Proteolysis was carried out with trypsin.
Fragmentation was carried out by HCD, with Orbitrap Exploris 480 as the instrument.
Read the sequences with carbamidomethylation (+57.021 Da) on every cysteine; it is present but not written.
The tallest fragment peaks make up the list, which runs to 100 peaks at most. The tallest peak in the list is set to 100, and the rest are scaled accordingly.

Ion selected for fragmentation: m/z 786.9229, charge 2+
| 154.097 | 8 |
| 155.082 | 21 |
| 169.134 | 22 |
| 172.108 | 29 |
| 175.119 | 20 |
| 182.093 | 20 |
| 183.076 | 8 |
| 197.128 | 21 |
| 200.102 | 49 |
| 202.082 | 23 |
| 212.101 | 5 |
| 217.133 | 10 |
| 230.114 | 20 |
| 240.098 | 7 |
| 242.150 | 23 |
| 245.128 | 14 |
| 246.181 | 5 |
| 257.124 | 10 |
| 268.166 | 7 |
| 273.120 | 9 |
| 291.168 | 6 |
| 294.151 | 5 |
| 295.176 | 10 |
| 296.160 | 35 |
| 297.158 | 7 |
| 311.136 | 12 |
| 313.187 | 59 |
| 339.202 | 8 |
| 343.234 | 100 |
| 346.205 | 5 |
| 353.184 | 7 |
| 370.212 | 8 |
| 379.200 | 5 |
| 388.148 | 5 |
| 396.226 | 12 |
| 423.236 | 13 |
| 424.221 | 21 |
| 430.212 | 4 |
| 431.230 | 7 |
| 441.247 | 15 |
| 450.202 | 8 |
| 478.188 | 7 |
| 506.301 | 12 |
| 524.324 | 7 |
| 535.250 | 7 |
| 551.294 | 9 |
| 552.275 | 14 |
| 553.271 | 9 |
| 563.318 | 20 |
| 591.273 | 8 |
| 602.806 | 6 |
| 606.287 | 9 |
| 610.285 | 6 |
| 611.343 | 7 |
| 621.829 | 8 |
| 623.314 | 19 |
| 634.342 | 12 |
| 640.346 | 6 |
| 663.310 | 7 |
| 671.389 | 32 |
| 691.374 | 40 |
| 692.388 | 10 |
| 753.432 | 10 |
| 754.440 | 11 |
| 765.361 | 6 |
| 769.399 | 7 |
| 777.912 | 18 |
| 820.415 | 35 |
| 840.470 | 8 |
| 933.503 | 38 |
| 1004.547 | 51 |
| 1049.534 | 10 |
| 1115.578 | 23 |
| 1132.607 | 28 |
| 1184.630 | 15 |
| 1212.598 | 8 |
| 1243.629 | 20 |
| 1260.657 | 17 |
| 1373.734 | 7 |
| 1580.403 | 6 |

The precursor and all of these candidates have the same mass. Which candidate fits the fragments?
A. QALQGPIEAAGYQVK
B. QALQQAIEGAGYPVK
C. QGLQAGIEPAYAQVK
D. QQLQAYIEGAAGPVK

(B)
For the b and y ions, the match counts are 7 for A, 16 for B, 1 for C and 5 for D.

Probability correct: 99%
Interpreted peaks:
246.181	y2+
343.234	y3+
506.301	y4+
563.318	y5+
691.374	y7+
820.415	y8+
933.503	y9+
1004.547	y10+
1132.607	y11+
1260.657	y12+
1373.734	y13+
200.102	b2+
313.187	b3+
441.247	b4+
640.346	b6+
753.432	b7+
1115.578	y11-NH3+
1243.629	y12-NH3+
621.829	y12-H2O++
182.093	b2-H2O+
183.076	b2-NH3+
295.176	b3-H2O+
296.160	b3-NH3+
423.236	b4-H2O+
424.221	b4-NH3+
551.294	b5-H2O+
552.275	b5-NH3+
623.314	b6-NH3+
1049.534	b11-H2O+
1212.598	b12-H2O+
172.108	a2+
777.912	prec-H2O++
169.134	int. PV-CO
197.128	int. PV
242.150	int. LQ
257.124	int. QQ